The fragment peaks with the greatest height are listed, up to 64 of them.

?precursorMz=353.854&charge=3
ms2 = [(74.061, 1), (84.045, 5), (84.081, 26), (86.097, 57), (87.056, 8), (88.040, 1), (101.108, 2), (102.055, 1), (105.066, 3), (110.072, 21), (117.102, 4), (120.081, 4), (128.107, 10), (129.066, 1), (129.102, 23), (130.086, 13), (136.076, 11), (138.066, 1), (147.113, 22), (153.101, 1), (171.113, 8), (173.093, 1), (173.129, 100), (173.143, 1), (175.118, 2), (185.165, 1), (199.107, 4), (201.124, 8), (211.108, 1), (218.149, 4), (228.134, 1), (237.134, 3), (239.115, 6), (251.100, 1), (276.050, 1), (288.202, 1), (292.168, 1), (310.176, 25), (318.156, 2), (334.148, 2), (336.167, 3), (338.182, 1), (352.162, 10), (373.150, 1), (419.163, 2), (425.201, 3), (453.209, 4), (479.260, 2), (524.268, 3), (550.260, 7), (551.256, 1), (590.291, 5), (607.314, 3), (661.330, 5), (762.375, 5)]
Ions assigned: y1 = 147.11, y1^2+ = 74.06, y2 = 310.18, y3 = 425.20, y4 = 524.27, y5 = 661.33, y6 = 762.38, b2 = 201.12, y1-H2O = 129.10, y1-NH3 = 130.09, a2 = 173.13, internal PT-CO = 171.11, internal PT = 199.11, internal HV = 237.13, internal TH = 239.12, internal PTH-H2O = 318.16, internal PTH = 336.17, internal THV = 338.18, internal HVD = 352.16, internal THVD = 453.21, internal PTHVD = 550.26, Imm-K-NH3 = 84.08, Imm-L/I = 86.10, Imm-D = 88.04, Imm-K = 101.11, Imm-H = 110.07, Imm-Y = 136.08
Best hit: SIPTHVDYK - 0.99
Molecular formula: C48H74N12O15
Theoretical neutral mass: 1058.5397 Da
Bond coverage: 7 of 8
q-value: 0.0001
Neutral mass: 1058.540 Da

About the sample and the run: The origin of the sample is Taeniopygia guttata. The proteins were cleaved with trypsin. MS2 spectra: HCD, acquired on Q Exactive.